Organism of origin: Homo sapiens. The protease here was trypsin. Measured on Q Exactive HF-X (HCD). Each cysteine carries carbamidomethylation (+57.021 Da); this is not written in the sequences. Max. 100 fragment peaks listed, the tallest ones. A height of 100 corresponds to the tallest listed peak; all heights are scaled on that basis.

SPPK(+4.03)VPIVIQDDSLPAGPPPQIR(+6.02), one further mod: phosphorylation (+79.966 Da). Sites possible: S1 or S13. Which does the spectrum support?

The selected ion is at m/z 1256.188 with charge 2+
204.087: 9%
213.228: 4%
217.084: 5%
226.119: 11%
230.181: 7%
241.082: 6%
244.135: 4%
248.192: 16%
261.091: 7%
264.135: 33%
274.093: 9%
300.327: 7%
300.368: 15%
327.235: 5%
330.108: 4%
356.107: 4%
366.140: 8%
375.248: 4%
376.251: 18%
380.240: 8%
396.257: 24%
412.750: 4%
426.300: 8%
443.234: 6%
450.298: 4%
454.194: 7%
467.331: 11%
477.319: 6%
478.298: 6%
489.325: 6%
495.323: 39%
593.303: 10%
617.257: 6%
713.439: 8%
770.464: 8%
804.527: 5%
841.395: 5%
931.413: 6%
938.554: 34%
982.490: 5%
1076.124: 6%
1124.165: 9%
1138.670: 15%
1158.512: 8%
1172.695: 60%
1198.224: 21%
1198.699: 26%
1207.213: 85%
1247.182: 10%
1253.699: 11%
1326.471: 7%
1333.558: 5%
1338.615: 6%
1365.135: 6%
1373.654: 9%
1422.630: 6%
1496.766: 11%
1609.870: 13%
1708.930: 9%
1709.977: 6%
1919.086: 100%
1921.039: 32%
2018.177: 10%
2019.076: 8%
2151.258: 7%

Position of the modification: S1. Written out: S(+79.97)PPK(+4.03)VPIVIQDDSLPAGPPPQIR(+6.02). y11 at 1138.670, y22^2+ at 1172.695 and y18 at 1919.086 will fit S1 but will not fit S13.

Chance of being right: 0.99
Peak labels: 713.44 (y6), 770.46 (y7 +G), 938.55 (y9 +PA), 1138.67 (y11 +SL), 1253.70 (y12 +D), 1609.87 (y15 +IQD), 1708.93 (y16 +V), 1919.09 (y18 +PI), 1124.17 (y21^2+ +PK(+4.03)V), 1172.70 (y22^2+ +P), 593.30 (b5), 264.14 (b3-98), 396.26 (b4-98), 495.32 (b5-98), 804.53 (b8-98), 1207.21 (precursor-98^2+), 1247.18 (precursor-18^2+), 226.12 (PQ internal), 230.18 (PK(+4.03) internal), 327.24 (PPK(+4.03) internal), 426.30 (PPK(+4.03)V internal)